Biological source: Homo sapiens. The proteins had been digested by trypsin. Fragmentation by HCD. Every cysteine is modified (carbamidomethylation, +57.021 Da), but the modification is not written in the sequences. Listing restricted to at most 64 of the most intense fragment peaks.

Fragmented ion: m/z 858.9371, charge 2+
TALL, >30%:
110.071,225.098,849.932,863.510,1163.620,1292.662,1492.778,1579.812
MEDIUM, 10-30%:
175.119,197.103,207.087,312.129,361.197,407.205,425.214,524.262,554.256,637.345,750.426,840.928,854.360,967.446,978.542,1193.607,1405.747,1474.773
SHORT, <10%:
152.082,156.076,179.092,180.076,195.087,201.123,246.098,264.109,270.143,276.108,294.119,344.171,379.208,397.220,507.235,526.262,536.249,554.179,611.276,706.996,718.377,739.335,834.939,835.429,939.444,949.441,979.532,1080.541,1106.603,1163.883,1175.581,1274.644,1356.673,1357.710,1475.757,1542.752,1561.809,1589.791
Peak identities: 175.119 (y1 +R), 361.197 (y2 +W), 524.262 (y3 +Y), 637.345 (y4 +L), 750.426 (y5 +I), 863.510 (y6 +I), 978.542 (y7 +D), 1106.603 (y8 +Q), 1163.620 (y9 +G), 1292.662 (y10 +E), 1405.747 (y11 +L), 1492.778 (y12 +S), 1579.812 (y13 +S), 225.098 (b2 +HS), 312.129 (b3 +S), 425.214 (b4 +L), 554.256 (b5 +E), 611.276 (b6 +G), 739.335 (b7 +Q), 854.360 (b8 +D), 967.446 (b9 +I), 1080.541 (b10 +I), 1193.607 (b11 +L), 1356.673 (b12 +Y), 1542.752 (b13 +W), 344.171 (y2-NH3), 507.235 (y3-NH3), 1274.644 (y10-H2O), 1474.773 (y12-H2O), 1475.757 (y12-NH3), 1561.809 (y13-H2O), 207.087 (b2-H2O), 294.119 (b3-H2O), 407.205 (b4-H2O), 536.249 (b5-H2O), 949.441 (b9-H2O), 197.103 (a2), 397.220 (a4), 526.262 (a5), 849.932 (parent-H2O^2), 201.123 (SL internal), 110.071 (imm H)
Top hit: HSSLEGQDIILYWR, probability 0.99
Elemental formula: C78H117N21O23
Matched intensity: 89%
From protein: T-cell surface glycoprotein CD1b (CD1B, P29016)
Location: 283-296
Species: Homo sapiens
Observed mass: 1715.860 Da
Order not fixed by the main ion series: none